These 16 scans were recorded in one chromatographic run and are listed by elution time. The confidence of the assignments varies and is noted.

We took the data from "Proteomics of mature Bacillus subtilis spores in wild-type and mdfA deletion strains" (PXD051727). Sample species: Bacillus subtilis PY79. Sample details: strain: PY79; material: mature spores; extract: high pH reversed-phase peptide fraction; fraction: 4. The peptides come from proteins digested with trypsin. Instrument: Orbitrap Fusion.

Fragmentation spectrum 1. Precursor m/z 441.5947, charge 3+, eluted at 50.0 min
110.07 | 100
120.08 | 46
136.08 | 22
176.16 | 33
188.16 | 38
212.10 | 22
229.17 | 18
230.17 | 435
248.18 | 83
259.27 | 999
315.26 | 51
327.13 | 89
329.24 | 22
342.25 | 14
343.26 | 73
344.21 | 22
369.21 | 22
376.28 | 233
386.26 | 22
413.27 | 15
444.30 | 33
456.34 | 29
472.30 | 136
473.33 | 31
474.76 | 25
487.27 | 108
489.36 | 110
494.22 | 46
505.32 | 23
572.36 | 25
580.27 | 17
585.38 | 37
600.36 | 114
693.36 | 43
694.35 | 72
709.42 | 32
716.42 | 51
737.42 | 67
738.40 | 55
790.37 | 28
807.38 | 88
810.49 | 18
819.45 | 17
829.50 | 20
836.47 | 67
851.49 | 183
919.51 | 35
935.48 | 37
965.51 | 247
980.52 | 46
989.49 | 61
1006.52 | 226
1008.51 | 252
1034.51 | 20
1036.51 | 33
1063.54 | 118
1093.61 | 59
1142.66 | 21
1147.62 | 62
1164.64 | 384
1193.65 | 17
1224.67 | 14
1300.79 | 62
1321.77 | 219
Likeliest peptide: [TMT6plex]-LEIPNEK[TMT6plex] with a sodium ion in place of a proton (+21.982 Da) (unlocalised) (tentative)
Labelled peaks:
- intact tag, 230.17
- a1, 315.26
- b1, 343.26
- y1, 376.28
- a2, 444.30
- b2, 472.30
- b3, 585.38
- y4, 738.40
- y5, 851.49
- y6, 980.52

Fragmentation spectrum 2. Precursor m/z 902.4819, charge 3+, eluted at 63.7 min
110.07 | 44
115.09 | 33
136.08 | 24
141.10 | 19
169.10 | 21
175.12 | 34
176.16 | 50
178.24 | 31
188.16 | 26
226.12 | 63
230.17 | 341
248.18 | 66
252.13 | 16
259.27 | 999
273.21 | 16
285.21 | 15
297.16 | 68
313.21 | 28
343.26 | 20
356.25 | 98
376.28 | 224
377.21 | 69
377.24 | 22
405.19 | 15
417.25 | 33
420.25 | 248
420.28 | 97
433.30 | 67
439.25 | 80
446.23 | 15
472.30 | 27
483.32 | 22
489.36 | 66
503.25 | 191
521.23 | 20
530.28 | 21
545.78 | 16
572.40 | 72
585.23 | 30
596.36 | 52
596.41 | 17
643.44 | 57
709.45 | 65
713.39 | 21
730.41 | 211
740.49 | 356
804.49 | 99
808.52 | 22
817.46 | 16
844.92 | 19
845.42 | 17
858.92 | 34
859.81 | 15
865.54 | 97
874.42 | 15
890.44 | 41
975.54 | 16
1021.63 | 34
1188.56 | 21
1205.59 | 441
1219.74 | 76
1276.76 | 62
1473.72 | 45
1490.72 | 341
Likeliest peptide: [TMT6plex]-RTAGDC[Carbamidomethyl]LSDIGDPQAIPAM[Oxidation]IK[TMT6plex] as its M+2 isotope (good)
Labelled peaks:
- intact tag, 230.17
- int PQA, 297.16
- y1, 376.28
- y2, 489.36
- b8^2+, 545.78
- y3-CH4SO, 572.40
- y4-CH4SO, 643.44
- b5-NH3, 713.39
- b5, 730.41
- y5-CH4SO, 740.49
- y5, 804.49
- b6, 890.44
- b9-NH3, 1188.56
- b9, 1205.59
- b12, 1490.72

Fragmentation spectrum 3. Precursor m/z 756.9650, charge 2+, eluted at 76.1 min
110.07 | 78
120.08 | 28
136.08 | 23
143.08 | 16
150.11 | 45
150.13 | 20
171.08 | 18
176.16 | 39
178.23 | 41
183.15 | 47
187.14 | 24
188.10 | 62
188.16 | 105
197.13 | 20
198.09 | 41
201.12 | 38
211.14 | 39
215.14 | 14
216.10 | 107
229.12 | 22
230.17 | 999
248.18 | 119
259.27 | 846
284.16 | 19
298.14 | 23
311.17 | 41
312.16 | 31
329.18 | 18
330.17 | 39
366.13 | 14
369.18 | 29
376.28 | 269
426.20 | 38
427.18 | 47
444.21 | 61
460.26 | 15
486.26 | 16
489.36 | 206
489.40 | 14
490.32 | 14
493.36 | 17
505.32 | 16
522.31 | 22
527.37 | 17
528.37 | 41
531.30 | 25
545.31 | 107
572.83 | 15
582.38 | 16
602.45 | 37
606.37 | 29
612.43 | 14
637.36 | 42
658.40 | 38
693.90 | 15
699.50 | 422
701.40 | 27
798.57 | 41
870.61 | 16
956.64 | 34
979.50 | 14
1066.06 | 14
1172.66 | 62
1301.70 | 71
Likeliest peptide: NTLDISAVPILK[TMT6plex] (firm)
Labelled peaks:
- a2, 188.10
- b2-H2O, 198.09
- b2, 216.10
- intact tag, 230.17
- b3-H2O, 311.17
- b3-NH3, 312.16
- b3, 329.18
- int TLD, 330.17
- y1, 376.28
- b4-H2O, 426.20
- b4-NH3, 427.18
- b4, 444.21
- y2, 489.36
- y3, 602.45
- y4, 699.50
- y5, 798.57
- y7, 956.64

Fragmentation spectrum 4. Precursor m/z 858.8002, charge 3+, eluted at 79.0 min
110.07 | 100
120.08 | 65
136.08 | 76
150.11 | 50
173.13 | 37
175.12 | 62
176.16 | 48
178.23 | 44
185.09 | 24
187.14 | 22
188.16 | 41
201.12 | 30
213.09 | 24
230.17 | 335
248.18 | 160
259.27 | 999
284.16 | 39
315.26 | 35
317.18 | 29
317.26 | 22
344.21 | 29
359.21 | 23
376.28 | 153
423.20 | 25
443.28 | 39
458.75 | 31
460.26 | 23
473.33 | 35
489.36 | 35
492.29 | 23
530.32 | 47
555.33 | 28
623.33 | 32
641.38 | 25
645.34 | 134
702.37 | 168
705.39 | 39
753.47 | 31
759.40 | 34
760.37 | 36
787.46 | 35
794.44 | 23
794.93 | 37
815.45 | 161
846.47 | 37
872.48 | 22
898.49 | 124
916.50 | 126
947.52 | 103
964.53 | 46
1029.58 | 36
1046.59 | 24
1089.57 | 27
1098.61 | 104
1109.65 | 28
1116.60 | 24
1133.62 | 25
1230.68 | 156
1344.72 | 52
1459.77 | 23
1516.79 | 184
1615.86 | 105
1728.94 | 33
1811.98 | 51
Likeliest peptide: [TMT6plex]-NVSDGLTISIN[Deamidated]PSVTTVTIQER (fair); [TMT6plex]-NVSDGLTISINPSVTTVTIQER as its M+1 isotope (speculative)
Either deamidation, or the instrument picked a heavier isotope.
Labelled peaks (first sequence):
- y1, 175.12
- intact tag, 230.17
- int PSV, 284.16
- b1, 344.21
- b2, 443.28
- b3, 530.32
- b4, 645.34
- b5, 702.37
- a6, 787.46
- b6, 815.45
- y7, 846.47
- b7-H2O, 898.49
- b7, 916.50
- y8, 947.52
- b8, 1029.58
- y9, 1046.59
- b9-H2O, 1098.61
- y10, 1133.62
- y11, 1230.68
- b11, 1344.72
- b15, 1728.94
- b16-H2O, 1811.98

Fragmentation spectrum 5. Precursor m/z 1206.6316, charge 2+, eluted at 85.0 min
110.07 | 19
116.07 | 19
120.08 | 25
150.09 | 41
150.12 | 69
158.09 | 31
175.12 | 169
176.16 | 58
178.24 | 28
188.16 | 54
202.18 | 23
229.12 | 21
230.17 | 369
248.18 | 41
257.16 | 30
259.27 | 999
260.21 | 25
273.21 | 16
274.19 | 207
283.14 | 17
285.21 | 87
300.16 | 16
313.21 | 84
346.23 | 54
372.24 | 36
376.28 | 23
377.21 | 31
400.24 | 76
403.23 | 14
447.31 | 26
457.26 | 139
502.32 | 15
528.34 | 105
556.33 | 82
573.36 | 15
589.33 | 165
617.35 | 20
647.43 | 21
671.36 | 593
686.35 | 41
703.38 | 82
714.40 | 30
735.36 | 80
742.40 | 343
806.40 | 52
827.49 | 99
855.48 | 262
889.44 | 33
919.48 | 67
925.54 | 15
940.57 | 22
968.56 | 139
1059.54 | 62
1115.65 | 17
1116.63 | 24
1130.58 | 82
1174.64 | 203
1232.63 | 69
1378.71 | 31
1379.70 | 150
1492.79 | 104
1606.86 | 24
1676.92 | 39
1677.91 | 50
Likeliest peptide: [TMT6plex]-M[Oxidation]SGVDAIIFTAGIGENSVEVR as its M+2 isotope (firm)
Labelled peaks:
- imm. F, 120.08
- y1-NH3, 158.09
- y1, 175.12
- intact tag, 230.17
- y2-NH3, 257.16
- y2, 274.19
- int DAI, 300.16
- b1, 377.21
- b2-CH4SO, 400.24
- y3, 403.23
- b3-CH4SO, 457.26
- b4-CH4SO, 556.33
- y5, 589.33
- b5-CH4SO, 671.36
- y6-NH3, 686.35
- y6, 703.38
- b5, 735.36
- b6-CH4SO, 742.40
- b6, 806.40
- b7-CH4SO, 855.48
- y8, 889.44
- b7, 919.48
- b8-CH4SO, 968.56
- y10, 1059.54
- y11, 1130.58
- y13, 1378.71
- y13 M+1, 1379.70

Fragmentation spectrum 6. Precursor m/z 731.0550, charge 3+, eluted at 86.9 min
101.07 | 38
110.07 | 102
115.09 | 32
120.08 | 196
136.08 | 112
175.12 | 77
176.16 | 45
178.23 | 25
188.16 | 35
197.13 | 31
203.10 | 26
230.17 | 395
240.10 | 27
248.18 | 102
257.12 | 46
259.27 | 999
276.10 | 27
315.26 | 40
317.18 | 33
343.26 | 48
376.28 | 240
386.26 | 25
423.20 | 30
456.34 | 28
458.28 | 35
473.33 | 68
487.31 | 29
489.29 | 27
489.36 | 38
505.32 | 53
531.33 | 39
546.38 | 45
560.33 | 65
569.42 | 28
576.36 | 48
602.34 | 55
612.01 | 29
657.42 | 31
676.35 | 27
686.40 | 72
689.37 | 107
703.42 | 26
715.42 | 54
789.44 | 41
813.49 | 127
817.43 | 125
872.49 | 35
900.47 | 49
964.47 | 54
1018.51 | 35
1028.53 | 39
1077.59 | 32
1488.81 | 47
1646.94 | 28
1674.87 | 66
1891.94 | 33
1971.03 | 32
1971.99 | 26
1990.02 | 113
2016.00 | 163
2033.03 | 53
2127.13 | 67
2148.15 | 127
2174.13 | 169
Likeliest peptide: [TMT6plex]-ILLEDFASGYM[Oxidation]QAEK[TMT6plex] as its M+2 isotope (fair); [TMT6plex]-ILLEDFASGYM[Oxidation]Q[Deamidated]AEK[TMT6plex] as its M+1 isotope (speculative)
Either deamidation, or the instrument picked a heavier isotope.
Labelled peaks (first sequence):
- imm. Q, 101.07
- imm. F, 120.08
- imm. Y, 136.08
- intact tag, 230.17
- a1, 315.26
- b1, 343.26
- y1, 376.28
- b2, 456.34
- y2-H2O, 487.31
- y2, 505.32
- b3, 569.42
- y3, 576.36
- b5, 813.49

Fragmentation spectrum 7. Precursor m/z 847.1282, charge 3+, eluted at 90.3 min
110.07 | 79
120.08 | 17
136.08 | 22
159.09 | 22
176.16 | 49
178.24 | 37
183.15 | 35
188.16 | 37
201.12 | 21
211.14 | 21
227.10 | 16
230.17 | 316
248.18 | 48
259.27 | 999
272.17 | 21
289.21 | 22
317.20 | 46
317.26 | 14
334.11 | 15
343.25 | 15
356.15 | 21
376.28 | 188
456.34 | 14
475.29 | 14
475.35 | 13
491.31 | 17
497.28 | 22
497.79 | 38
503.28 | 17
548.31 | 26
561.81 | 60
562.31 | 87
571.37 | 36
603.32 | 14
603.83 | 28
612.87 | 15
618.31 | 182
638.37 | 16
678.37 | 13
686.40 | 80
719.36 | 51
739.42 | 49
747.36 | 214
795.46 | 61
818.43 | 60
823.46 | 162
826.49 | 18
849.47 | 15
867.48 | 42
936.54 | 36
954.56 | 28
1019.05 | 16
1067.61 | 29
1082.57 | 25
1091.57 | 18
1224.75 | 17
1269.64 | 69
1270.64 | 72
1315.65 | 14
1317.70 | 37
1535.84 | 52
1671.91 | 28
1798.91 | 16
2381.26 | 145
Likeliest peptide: [TMT6plex]-SWDEVPEEIK[TMT6plex]QTFDK[TMT6plex] as its M+1 isotope (firm)
Labelled peaks:
- imm. F, 120.08
- imm. W, 159.09
- intact tag, 230.17
- a1, 289.21
- b1, 317.20
- int PEE, 356.15
- y1, 376.28
- a2, 475.29
- y2, 491.31
- b2, 503.28
- y6^2+, 612.87
- b3, 618.31
- y3, 638.37
- a4, 719.36
- y4, 739.42
- b4, 747.36
- int PEEIK[TMT6plex], 826.49
- y5-H2O, 849.47
- y5, 867.48
- int PEEIK[TMT6plex]Q, 954.56
- y6, 1224.75
- b10, 1671.91

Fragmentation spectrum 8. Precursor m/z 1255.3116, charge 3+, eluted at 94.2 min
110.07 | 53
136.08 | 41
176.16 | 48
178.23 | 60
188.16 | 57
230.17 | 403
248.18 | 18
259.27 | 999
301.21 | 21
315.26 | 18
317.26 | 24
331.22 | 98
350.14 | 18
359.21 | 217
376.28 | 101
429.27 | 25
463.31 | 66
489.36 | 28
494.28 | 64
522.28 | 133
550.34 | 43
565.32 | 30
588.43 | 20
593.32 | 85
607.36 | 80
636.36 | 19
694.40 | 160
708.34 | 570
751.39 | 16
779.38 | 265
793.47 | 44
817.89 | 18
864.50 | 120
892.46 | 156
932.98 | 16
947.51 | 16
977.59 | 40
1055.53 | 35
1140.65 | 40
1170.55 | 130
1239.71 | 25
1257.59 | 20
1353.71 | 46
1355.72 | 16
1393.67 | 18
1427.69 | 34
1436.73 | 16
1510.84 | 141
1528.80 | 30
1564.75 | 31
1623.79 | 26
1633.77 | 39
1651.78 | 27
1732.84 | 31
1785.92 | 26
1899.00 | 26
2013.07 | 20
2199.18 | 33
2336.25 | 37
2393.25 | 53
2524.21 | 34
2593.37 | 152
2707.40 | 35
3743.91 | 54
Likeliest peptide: [TMT6plex]-EYADALYDSLGHSVLIC[Carbamidomethyl]DRDVYIAVSGSSK[TMT6plex] as its M+2 isotope (firm)
Labelled peaks:
- imm. H, 110.07
- imm. Y, 136.08
- intact tag, 230.17
- a1, 331.22
- int YAD, 350.14
- b1, 359.21
- y1, 376.28
- y2, 463.31
- a2, 494.28
- b2, 522.28
- y3, 550.34
- a3, 565.32
- b3, 593.32
- y4, 607.36
- y5, 694.40
- b4, 708.34
- a5, 751.39
- b5, 779.38
- y6, 793.47
- y7, 864.50
- b6, 892.46
- y8, 977.59
- b7, 1055.53
- y9, 1140.65
- b8, 1170.55
- y10, 1239.71
- b9, 1257.59
- b11, 1427.69
- y12, 1510.84
- b12, 1564.75
- a13, 1623.79
- b13-H2O, 1633.77
- b13, 1651.78
- b14-H2O, 1732.84
- y15, 1899.00
- y23, 2707.40

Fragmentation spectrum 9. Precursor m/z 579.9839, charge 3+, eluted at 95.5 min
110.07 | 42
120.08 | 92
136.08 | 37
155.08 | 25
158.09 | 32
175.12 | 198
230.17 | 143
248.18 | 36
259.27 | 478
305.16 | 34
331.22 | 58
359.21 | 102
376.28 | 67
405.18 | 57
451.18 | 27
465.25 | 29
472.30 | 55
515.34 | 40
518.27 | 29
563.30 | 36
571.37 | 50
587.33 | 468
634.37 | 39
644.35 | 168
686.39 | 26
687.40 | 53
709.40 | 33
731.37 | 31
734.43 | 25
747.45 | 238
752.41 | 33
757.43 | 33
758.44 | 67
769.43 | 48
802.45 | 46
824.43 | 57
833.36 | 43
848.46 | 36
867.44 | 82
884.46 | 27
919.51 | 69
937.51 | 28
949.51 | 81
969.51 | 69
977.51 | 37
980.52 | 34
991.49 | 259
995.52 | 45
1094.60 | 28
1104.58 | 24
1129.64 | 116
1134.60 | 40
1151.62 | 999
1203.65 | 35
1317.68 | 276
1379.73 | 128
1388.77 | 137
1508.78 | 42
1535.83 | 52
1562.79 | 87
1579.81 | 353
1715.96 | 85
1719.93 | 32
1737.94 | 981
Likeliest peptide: [TMT6plex]-EIDGPIDIVNVFR, carrying a sodium ion in place of a proton (+21.982 Da) at an undetermined site (good)
Labelled peaks:
- imm. F, 120.08
- int GP, 155.08
- y1-NH3, 158.09
- y1, 175.12
- intact tag, 230.17
- y2-NH3, 305.16
- a1, 331.22
- b1, 359.21
- int GPID[Cation:Na], 405.18
- b2, 472.30
- y4-NH3, 518.27
- b3, 587.33
- y5, 634.37
- b4, 644.35
- y6, 747.45
- y7-NH3, 867.44
- y7, 884.46
- y8-NH3, 980.52
- b7, 991.49
- y9, 1094.60
- b8, 1104.58
- y10-NH3, 1134.60
- y10, 1151.62
- b9, 1203.65
- b10, 1317.68
- y12, 1379.73
- parent, 1737.94

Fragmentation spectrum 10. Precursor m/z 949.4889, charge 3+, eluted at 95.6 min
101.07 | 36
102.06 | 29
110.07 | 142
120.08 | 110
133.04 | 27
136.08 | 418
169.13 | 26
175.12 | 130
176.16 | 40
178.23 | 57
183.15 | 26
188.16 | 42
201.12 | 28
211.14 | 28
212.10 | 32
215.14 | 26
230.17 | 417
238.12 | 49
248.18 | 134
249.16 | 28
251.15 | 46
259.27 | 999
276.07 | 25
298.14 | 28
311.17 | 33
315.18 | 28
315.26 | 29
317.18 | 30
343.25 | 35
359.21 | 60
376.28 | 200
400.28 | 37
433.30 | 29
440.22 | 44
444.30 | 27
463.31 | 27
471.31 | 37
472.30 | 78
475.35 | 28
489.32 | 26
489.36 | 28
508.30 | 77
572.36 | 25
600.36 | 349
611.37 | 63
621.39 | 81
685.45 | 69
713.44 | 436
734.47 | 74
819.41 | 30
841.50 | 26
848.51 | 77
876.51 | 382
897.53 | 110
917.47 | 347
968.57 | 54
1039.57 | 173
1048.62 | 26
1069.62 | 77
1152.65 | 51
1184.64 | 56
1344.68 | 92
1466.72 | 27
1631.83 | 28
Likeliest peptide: [TMT6plex]-EIQLYYLN[Deamidated]GLC[Carbamidomethyl]DTAYIIHLM[Oxidation]R as its M+1 isotope (fair)
Labelled peaks:
- imm. Q, 101.07
- imm. E, 102.06
- imm. H, 110.07
- imm. C(cam), 133.04
- imm. Y, 136.08
- y1, 175.12
- intact tag, 230.17
- b1, 359.21
- a2, 444.30
- b2, 472.30
- y4-CH4SO, 508.30
- a3, 572.36
- b3, 600.36
- y5-CH4SO, 621.39
- a4, 685.45
- b4, 713.44
- y6-CH4SO, 734.47
- a5, 848.51
- b5, 876.51
- y7-CH4SO, 897.53
- y8-CH4SO, 968.57
- b6, 1039.57
- y9-CH4SO, 1069.62
- b7, 1152.65
- y10-CH4SO, 1184.64
- y11-CH4SO, 1344.68

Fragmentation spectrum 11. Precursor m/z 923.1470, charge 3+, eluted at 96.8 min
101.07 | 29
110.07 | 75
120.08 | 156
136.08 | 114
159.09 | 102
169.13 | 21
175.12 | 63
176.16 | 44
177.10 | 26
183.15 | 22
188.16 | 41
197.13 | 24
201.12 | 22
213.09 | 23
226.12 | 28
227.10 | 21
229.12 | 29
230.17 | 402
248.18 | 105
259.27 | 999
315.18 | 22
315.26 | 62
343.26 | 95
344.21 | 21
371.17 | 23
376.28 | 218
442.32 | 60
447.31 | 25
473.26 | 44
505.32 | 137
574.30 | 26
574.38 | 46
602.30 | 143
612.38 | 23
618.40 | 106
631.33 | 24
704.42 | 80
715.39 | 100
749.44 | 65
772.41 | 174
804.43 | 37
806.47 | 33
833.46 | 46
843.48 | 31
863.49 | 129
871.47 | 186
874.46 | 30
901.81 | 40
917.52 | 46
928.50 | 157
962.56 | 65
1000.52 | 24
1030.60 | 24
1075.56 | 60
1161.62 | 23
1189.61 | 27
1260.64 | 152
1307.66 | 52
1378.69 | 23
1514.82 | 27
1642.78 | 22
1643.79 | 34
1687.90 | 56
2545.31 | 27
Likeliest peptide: [TMT6plex]-NEEIGVGFNAATGEWVNMIEK[TMT6plex] as its M+1 isotope (firm)
Labelled peaks:
- imm. F, 120.08
- imm. W, 159.09
- intact tag, 230.17
- b1, 344.21
- y1, 376.28
- b2, 473.26
- y2, 505.32
- a3, 574.30
- b3, 602.30
- y3, 618.40
- b4, 715.39
- y4, 749.44
- b5, 772.41
- a6, 843.48
- y5, 863.49
- b6, 871.47
- b7, 928.50
- y6, 962.56
- b8, 1075.56
- b9, 1189.61
- b10, 1260.64

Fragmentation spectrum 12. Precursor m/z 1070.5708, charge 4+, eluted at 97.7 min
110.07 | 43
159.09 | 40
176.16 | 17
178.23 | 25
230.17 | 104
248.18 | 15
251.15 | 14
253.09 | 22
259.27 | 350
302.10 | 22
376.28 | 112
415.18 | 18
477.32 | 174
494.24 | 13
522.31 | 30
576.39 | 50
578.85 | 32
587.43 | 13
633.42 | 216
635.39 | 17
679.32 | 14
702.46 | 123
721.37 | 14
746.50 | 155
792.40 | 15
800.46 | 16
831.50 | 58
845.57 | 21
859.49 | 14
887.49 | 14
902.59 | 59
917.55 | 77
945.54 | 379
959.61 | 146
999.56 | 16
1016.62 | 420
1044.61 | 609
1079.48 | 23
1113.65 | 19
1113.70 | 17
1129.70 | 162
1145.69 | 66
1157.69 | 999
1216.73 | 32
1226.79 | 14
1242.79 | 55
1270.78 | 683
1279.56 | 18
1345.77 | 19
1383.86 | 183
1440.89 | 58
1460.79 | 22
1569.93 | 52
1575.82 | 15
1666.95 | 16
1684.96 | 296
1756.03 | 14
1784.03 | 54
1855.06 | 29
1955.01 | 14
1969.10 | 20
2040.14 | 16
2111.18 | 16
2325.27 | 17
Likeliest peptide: [TMT6plex]-K[TMT6plex]DENVLLIGEDVAGGAAVDHLQ[Deamidated]DDEAWGGVLGVTK[TMT6plex] (fair); [TMT6plex]-K[TMT6plex]DENVLLIGEDVAGGAAVDHLQDDEAWGGVLGVTK[TMT6plex] as its M+1 isotope (speculative)
Either deamidation, or the instrument picked a heavier isotope.
Labelled peaks (first sequence):
- imm. H, 110.07
- imm. W, 159.09
- intact tag, 230.17
- int HL, 251.15
- int DH, 253.09
- int GED, 302.10
- y1, 376.28
- int IGED, 415.18
- y2, 477.32
- y3, 576.39
- b1, 587.43
- y4, 633.42
- b2, 702.46
- y5, 746.50
- b3, 831.50
- y6, 845.57
- y7, 902.59
- a4, 917.55
- b4, 945.54
- y8, 959.61
- a5, 1016.62
- b5, 1044.61
- a6, 1129.70
- y9, 1145.69
- b6, 1157.69
- y10, 1216.73
- a7, 1242.79
- b7, 1270.78
- y11, 1345.77
- b8, 1383.86
- b9, 1440.89
- y12, 1460.79
- b10, 1569.93
- y13, 1575.82
- b11-H2O, 1666.95
- b11, 1684.96
- a12, 1756.03
- b12, 1784.03
- b13, 1855.06
- y16, 1955.01
- b15, 1969.10
- b16, 2040.14
- b17, 2111.18
- b19, 2325.27

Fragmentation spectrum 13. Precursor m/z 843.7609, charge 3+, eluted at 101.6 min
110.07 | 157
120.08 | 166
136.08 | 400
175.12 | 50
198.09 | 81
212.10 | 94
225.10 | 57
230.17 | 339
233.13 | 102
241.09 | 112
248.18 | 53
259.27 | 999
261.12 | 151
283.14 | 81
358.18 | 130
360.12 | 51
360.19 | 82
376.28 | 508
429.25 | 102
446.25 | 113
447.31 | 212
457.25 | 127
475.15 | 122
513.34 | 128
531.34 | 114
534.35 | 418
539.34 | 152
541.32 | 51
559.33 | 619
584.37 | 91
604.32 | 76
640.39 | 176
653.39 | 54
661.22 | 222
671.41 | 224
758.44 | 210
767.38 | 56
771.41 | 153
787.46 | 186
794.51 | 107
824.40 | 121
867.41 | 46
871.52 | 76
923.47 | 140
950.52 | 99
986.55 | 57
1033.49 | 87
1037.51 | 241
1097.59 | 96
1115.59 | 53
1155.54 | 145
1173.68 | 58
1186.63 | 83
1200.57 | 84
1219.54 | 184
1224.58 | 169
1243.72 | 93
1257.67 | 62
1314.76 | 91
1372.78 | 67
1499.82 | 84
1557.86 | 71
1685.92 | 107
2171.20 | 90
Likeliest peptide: [TMT6plex]-ESIPDM[Oxidation]DADVLFYFTYK[TMT6plex] as its M+1 isotope (firm)
Labelled peaks:
- imm. F, 120.08
- imm. Y, 136.08
- intact tag, 230.17
- int PDM[Oxidation], 360.12
- y1, 376.28
- b2, 446.25
- int PDM[Oxidation]D, 475.15
- a3, 531.34
- y2, 539.34
- b3-H2O, 541.32
- b3, 559.33
- y3, 640.39
- int PDM[Oxidation]DAD, 661.22
- b5, 771.41
- y4, 787.46
- y5, 950.52
- y6, 1097.59
- b9-CH4SO, 1155.54
- b9, 1219.54

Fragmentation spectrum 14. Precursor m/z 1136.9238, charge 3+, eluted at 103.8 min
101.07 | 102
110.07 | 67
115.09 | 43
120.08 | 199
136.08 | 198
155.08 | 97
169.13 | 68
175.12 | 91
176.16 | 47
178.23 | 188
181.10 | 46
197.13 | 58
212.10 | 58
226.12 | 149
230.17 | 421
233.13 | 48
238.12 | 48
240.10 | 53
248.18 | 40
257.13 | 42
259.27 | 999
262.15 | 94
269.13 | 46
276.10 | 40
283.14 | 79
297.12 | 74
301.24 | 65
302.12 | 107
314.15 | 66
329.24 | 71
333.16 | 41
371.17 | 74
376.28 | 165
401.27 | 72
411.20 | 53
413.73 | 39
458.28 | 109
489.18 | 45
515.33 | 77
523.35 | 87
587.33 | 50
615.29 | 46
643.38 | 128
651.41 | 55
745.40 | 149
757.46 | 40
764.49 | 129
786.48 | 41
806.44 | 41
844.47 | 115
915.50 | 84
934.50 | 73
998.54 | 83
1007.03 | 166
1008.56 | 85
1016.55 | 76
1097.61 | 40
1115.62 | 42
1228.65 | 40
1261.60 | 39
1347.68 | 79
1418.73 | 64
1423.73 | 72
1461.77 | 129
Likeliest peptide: not identified

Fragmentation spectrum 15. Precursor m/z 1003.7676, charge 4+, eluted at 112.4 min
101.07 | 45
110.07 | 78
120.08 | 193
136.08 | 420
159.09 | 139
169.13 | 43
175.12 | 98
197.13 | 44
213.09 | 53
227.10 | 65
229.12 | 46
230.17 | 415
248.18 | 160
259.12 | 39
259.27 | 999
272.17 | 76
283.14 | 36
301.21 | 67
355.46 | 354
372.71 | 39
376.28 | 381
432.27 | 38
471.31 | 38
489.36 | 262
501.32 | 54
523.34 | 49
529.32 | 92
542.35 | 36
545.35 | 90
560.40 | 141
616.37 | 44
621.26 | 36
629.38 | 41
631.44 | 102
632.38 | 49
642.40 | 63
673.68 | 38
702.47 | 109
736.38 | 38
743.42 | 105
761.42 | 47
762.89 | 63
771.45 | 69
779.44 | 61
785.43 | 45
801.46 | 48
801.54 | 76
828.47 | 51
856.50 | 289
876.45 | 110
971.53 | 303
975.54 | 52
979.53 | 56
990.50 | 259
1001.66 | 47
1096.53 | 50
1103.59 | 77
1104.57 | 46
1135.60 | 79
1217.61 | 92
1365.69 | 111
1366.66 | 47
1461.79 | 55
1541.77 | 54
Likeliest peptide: [TMT6plex]-TTISEN[Deamidated]NLN[Deamidated]FYM[Oxidation]TAAAELLEDHDAVTVVAAAIK[TMT6plex] (tentative); [TMT6plex]-TTISEN[Deamidated]NLNFYM[Oxidation]TAAAELLEDHDAVTVVAAAIK[TMT6plex] as its M+1 isotope (speculative)
Either deamidation, or the instrument picked a heavier isotope.
Labelled peaks (first sequence):
- imm. H, 110.07
- imm. F, 120.08
- imm. Y, 136.08
- intact tag, 230.17
- y1, 376.28
- b2, 432.27
- y2, 489.36
- y9-NH3^2+, 542.35
- b3, 545.35
- y3, 560.40
- y4, 631.44
- b4, 632.38
- y5, 702.47
- b5-H2O, 743.42
- b5, 761.42
- y6, 801.54
- b6, 876.45
- b7, 990.50
- y8, 1001.66
- b8, 1103.59
- b10, 1365.69

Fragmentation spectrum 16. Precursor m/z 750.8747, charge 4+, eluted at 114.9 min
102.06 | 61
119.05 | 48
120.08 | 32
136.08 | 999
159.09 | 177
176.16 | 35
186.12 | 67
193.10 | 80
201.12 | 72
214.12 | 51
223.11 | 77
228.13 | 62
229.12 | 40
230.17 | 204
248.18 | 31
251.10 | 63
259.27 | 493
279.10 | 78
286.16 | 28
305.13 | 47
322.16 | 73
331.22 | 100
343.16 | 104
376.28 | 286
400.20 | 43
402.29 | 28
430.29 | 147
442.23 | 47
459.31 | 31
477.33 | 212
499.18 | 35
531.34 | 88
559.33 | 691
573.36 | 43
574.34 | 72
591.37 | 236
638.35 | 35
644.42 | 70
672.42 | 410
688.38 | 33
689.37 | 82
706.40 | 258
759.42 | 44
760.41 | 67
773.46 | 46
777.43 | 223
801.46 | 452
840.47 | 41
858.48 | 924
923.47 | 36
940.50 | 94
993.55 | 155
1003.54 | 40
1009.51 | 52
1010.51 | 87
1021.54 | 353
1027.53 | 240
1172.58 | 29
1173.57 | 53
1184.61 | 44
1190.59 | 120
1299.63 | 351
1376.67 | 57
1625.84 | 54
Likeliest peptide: [TMT6plex]-TTAANSAGSAWSEQEK[TMT6plex]YADSLQAR (speculative)
Labelled peaks:
- imm. E, 102.06
- imm. Y, 136.08
- imm. W, 159.09
- intact tag, 230.17
- b1, 331.22
- b4, 574.34
- b5, 688.38
- y6, 689.37
- y7, 760.41
- y8, 923.47